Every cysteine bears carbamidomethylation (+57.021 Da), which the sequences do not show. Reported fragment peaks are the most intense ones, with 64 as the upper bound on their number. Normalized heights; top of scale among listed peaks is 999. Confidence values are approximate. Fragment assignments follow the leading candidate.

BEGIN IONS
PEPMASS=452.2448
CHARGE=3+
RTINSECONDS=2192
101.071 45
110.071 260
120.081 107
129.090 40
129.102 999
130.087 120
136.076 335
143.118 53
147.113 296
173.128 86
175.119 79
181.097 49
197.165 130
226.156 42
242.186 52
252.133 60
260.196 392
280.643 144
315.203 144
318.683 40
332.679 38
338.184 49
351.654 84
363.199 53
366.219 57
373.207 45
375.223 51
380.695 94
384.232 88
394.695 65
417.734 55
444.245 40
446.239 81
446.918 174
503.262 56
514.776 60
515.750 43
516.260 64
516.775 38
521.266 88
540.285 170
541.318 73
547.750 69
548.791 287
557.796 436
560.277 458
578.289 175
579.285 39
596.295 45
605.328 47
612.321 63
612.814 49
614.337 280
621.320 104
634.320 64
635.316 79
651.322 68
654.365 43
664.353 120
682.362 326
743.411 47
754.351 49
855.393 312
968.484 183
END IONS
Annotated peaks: nothing assigned
Sequence: unassigned
Observed mass: 1353.713 Da

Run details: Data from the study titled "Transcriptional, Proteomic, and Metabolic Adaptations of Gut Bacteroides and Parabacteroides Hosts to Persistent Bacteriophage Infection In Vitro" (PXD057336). The proteins were cleaved with trypsin. Mass spectrometer: Orbitrap Exploris 480. Fragmentation method: HCD.